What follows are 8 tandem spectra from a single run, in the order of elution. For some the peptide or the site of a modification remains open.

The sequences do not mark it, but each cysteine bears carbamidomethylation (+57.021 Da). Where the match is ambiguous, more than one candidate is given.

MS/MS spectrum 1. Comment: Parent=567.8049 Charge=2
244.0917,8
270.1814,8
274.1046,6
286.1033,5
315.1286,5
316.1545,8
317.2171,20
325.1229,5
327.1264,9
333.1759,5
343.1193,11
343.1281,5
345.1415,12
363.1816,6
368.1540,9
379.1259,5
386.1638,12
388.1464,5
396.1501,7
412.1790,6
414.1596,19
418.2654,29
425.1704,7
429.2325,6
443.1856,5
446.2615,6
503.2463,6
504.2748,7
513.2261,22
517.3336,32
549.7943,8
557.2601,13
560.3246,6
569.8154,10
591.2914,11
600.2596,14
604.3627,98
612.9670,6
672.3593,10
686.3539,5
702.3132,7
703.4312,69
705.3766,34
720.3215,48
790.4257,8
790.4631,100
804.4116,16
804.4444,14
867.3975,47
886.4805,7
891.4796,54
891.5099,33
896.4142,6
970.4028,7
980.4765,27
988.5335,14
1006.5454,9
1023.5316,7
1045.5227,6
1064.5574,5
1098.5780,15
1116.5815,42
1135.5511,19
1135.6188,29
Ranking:
1. AGDTSVSVTLGK [0.99]
Mods: none
Chemical formula: C47H83N13O19
Cleavages seen: 8 of 11
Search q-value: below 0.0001
Source protein: Serine/threonine-protein kinase TOR1 (TOR1, P35169)
Residues whose order the peaks leave open: A1-G2, L10-K12
Labelled peaks: y8+ (790.4631); y6+ (604.3627); y7+ (703.4312); y9+ (891.5099); y5+ (517.3336); y4+ (418.2654); b6-H2O+ (513.2261); y3+ (317.2171); b5-H2O+ (414.1596); b7-H2O+ (600.2596); y10-H2O+ (988.5335); b4+ (345.1415); y10+ (1006.5454); b4-H2O+ (327.1264); b3+ (244.0917); y9++ (446.2615); int GDT (274.1046)
Another precursor seems to contribute: IESVLNETTK/2 at m/z 567.31, with b4+ (429.2325); y6+ (705.3766); y7+ (804.4444); y8+ (891.4796)

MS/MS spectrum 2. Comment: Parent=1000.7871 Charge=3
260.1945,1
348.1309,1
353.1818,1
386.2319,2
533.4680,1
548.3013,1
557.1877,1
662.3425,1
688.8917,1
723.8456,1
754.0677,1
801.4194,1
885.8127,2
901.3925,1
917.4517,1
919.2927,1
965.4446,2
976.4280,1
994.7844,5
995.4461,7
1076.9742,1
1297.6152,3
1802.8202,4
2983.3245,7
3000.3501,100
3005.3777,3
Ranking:
1. LASASSSLTHNDLM[+15.9949]NNEFSDSTNNSSLK [0.60]
Labelled peaks: prec-H2O+++ (994.7844); b13+ (1297.6152); y9+ (965.4446); b17++ (901.3925); y6+ (662.3425); y5+ (548.3013); y2+ (260.1945)

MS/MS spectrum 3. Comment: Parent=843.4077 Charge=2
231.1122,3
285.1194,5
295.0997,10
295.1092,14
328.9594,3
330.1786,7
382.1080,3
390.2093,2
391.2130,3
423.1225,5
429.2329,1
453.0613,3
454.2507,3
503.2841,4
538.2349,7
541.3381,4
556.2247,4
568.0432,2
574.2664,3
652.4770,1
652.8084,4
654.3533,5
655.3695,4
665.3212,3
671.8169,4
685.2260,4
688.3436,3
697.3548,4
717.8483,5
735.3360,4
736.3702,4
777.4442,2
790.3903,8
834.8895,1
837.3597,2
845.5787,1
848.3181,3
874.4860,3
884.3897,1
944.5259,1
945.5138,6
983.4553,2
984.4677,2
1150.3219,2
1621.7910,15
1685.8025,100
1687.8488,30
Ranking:
1. M[+15.9949]FVSGGM[+15.9949]AGDVVLSQR [0.90]
Mods: oxidation on M1 and oxidation on M7
Chemical formula: C70H116N20O24S2
Cleavages seen: 5 of 15
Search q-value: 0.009
Source protein: Vacuolar protein sorting-associated protein 41 (VPS41, P38959)
Residues whose order the peaks leave open: M1-F2, V3-G5, G6-M7, A8-V12, S14-R16
Labelled peaks: prec+ (1685.8025); b2+ (295.1092); b5+ (538.2349); b3-CH4SO+ (330.1786); y4+ (503.2841); b2-CH4SO+ (231.1122); y3+ (390.2093); prec-NH3++ (834.8895); y9+ (944.5259)

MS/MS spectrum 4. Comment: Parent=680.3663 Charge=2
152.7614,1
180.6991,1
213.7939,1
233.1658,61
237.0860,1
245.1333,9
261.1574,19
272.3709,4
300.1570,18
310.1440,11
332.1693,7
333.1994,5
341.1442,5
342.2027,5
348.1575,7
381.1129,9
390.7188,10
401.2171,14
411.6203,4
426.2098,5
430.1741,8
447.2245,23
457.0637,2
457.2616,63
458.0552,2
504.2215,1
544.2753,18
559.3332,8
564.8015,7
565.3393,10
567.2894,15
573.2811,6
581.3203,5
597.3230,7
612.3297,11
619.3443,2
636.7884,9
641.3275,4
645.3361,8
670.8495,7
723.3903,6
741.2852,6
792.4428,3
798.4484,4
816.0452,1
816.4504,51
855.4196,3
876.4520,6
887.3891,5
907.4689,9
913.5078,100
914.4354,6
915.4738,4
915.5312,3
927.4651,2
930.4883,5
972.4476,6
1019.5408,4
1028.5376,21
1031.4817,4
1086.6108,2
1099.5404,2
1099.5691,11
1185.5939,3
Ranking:
1. FIADPPTTTLQR [0.99]
Mods: none
Chemical formula: C61H98N16O19
Cleavages seen: 6 of 11
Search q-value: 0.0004
Source protein: GPI ethanolamine phosphate transferase 3 (GPI13, Q07830)
Residues whose order the peaks leave open: F1-I2, T7-Q11
Labelled peaks: y8+ (913.5078); y8++ (457.2616); a2+ (233.1658); y7+ (816.4504); b4+ (447.2245); y9+ (1028.5376); b2+ (261.1574); b5+ (544.2753); int IAD (300.1570); y10+ (1099.5691); b6+ (641.3275); y7-H2O+ (798.4484); b11+ (1185.5939)

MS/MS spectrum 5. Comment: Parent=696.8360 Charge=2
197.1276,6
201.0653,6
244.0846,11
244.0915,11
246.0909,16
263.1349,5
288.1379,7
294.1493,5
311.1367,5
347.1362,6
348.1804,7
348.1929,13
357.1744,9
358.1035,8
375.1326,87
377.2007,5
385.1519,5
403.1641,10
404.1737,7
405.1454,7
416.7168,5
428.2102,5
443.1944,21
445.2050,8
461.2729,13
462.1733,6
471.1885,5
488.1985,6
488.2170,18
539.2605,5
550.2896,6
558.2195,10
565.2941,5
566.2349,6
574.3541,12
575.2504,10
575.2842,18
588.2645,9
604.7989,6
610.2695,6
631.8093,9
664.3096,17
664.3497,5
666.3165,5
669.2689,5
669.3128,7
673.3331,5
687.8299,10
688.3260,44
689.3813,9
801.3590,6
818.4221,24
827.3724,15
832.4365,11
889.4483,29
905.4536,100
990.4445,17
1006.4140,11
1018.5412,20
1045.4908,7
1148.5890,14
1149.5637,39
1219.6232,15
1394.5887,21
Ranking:
1. MNEISEDIINSK [0.99]
Mods: none
Chemical formula: C57H97N15O23S
Cleavages seen: 8 of 11
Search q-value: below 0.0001
Source protein: Vacuolar membrane protein PEP3 (PEP3, P27801)
Residues whose order the peaks leave open: M1-N2, N10-K12
Labelled peaks: y8+ (905.4536); b3+ (375.1326); prec-NH3++ (688.3260); y7+ (818.4221); y9+ (1018.5412); b4+ (488.2170); b2+ (246.0909); y3+ (348.1929); y4+ (461.2729); y5+ (574.3541); int NE (244.0915); prec-H2O++ (687.8299); b5+ (575.2504); b5-NH3+ (558.2195); y6+ (689.3813); int NEI (357.1744); b3-NH3+ (358.1035); b9+ (1045.4908); a3+ (347.1362); b4-NH3+ (471.1885); y10-H2O++ (565.2941)

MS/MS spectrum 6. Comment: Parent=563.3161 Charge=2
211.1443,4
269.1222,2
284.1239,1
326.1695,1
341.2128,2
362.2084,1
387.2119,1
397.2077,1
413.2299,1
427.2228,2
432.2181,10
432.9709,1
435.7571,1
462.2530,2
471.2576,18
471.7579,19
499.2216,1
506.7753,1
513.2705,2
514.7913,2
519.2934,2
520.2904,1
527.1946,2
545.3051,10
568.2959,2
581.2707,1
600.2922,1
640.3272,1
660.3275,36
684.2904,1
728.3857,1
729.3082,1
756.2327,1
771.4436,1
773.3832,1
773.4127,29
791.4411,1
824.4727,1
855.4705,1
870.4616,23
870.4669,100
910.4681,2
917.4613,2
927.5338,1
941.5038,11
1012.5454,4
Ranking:
1. LAAPLDLEQR [0.99]
Mods: none
Chemical formula: C49H84N14O16
Cleavages seen: 7 of 9
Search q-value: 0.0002
Source protein: 3-ketodihydrosphingosine reductase TSC10 (TSC10, P38342)
Residues whose order the peaks leave open: E8-R10
Labelled peaks: y7+ (870.4669); y5+ (660.3275); y6+ (773.4127); y8++ 13C (471.7579); y8++ (471.2576); y8+ (941.5038); y4+ (545.3051); y3+ (432.2181); int PL (211.1443); y9+ (1012.5454); int PLDLE (568.2959); y8-H2O++ (462.2530); y7-NH3++ (427.2228); int PLD (326.1695); int APLD (397.2077); y9++ (506.7753); y6++ (387.2119)

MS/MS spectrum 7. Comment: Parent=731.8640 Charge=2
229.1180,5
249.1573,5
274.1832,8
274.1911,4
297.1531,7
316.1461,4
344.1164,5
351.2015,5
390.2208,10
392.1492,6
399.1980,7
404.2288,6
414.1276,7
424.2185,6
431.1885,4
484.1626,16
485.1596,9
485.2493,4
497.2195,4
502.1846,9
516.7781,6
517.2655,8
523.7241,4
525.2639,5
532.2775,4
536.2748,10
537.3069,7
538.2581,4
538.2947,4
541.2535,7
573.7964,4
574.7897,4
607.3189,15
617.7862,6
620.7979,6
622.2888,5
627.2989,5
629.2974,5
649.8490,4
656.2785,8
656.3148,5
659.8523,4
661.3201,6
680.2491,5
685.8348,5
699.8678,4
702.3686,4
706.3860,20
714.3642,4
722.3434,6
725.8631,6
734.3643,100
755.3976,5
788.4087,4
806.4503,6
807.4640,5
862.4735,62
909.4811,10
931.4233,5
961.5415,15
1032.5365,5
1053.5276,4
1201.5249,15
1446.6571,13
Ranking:
1. SDGGNAVGVVAFDVR [0.90]
Mods: none
Chemical formula: C62H99N19O22
Cleavages seen: 6 of 14
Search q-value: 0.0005
Source protein: Putative zinc metalloproteinase YIL108W (YIL108W, P40483)
Residues whose order the peaks leave open: S1-A6, G8-V9, F12-D13, V14-R15
Labelled peaks: y8+ (862.4735); y6+ (706.3860); y9+ (961.5415); y5+ (607.3189); y4+ (536.2748); b6+ (502.1846); b6-NH3+ (485.1596); b5-NH3+ (414.1276); int DGGN (344.1164); y2+ (274.1911)

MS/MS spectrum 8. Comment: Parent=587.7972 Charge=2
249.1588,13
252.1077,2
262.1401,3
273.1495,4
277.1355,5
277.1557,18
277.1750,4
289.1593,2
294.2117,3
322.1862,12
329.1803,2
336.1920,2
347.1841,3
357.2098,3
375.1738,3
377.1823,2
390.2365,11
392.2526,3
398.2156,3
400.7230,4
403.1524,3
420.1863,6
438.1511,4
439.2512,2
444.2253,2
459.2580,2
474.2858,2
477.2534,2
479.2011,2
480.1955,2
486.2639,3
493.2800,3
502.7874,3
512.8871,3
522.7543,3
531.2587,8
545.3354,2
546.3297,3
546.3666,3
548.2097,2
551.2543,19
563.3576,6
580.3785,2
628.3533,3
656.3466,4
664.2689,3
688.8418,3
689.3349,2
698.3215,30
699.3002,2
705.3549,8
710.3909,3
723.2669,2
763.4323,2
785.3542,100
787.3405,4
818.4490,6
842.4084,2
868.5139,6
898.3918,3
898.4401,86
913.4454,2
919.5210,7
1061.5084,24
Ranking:
1. IYLSFNDFR [0.99]
Mods: none
Chemical formula: C56H79N13O15
Cleavages seen: 6 of 8
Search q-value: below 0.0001
Source protein: Vacuolar protein sorting-associated protein 3 (VPS3, P23643)
Residues whose order the peaks leave open: N6-D7, F8-R9
Labelled peaks: y6+ (785.3542); y7+ (898.4401); y5+ (698.3215); y8+ (1061.5084); y4+ (551.2543); b2+ (277.1557); a2+ (249.1588); y2+ (322.1862); b3+ (390.2365); y8++ (531.2587); y3-NH3+ (420.1863); b4-H2O+ (459.2580)

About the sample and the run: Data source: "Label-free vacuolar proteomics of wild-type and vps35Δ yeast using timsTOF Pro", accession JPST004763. Organism(s): Saccharomyces cerevisiae. Vacuoles were isolated from wild-type and vps35 deletion Saccharomyces cerevisiae grown to stationary phase and analysed by label-free proteomics. The aim was to identify retromer cargoes that accumulate in vacuoles when the retromer subunit Vps35 is missing. Sample conditions: strain: BY4741; material: isolated vacuoles; genotype: wild type; time: stationary phase. Protein cleavage by trypsin. The mass spectrometer was timsTOF Pro.